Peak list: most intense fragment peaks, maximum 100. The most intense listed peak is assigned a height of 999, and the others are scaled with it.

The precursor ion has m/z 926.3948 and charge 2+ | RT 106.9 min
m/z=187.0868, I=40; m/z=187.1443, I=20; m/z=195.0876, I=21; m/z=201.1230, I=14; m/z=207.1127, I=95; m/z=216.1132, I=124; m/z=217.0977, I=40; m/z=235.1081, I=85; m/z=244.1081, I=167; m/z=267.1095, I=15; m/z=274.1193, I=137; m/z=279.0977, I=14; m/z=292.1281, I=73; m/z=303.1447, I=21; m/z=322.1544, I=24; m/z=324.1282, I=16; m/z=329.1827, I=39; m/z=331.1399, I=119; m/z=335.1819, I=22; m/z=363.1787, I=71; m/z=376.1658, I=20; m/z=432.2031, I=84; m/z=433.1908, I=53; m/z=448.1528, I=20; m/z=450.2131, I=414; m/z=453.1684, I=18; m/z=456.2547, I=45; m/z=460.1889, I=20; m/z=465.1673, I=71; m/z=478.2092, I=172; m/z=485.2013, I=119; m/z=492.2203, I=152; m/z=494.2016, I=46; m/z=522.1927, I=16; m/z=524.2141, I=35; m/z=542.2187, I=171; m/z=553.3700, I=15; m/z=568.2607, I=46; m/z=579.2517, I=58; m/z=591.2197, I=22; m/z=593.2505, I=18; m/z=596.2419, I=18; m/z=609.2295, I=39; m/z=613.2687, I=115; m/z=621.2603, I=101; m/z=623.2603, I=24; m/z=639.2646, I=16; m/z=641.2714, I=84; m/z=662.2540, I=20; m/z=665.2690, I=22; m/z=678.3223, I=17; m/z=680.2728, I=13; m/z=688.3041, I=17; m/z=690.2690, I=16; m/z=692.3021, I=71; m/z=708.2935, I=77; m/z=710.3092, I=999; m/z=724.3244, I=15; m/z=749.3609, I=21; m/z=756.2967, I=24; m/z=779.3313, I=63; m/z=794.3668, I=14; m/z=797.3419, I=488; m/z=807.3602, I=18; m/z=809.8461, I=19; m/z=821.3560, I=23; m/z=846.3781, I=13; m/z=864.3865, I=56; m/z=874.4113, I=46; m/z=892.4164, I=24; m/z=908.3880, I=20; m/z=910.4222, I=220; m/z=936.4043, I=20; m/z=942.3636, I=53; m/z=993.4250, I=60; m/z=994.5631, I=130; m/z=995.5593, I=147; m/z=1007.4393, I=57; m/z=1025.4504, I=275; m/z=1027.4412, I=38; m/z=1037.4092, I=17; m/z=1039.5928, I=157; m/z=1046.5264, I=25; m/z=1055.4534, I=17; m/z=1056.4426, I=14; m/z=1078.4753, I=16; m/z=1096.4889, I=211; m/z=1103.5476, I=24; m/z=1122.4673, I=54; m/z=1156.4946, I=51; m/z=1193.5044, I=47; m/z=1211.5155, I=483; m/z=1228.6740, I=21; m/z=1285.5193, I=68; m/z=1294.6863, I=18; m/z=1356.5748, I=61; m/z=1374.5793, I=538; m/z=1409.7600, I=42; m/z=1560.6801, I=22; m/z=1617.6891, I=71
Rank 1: FSGWYDADLSPAGHEEA [99%]
Modifications: none; Precursor error: +0.2 ppm; Species: Homo sapiens; Neutral mass: 1850.775 Da
Identified fragments:
195.0876	internal GH
201.1230	internal LS
207.1127	a2
216.1132	internal GW-CO
217.0977	b2-H2O
235.1081	b2
244.1081	internal GW
267.1095	internal HE
274.1193	b3-H2O
279.0977	internal YD
292.1281	b3
324.1282	internal GHE
331.1399	internal SGW
363.1787	internal PAGH
450.2131	a4
478.2092	b4
485.2013	y4
492.2203	internal PAGHE
494.2016	internal SGWY
524.2141	y5-H2O
542.2187	y5
621.2603	internal PAGHEE
623.2603	b5-H2O
641.2714	b5
692.3021	y7-H2O
710.3092	y7
756.2967	b6
779.3313	y8-H2O
797.3419	y8
892.4164	y9-H2O
910.4222	y9
942.3636	b8
1007.4393	y10-H2O
1025.4504	y10
1055.4534	b9
1078.4753	y11-H2O
1096.4889	y11
1193.5044	y12-H2O
1211.5155	y12
1356.5748	y13-H2O
1374.5793	y13
1560.6801	y14
1617.6891	y15

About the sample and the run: Organism(s): Homo sapiens. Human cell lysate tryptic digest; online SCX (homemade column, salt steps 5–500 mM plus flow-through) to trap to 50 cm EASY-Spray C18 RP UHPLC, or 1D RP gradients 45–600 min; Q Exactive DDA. Conditions of this sample: run type: fraction series; material: cell lysate tryptic digest; method: 2D SCX-RP UHPLC-MS/MS, long gradients; fraction: SCX 20 mM salt step. Fragmentation was done with HCD.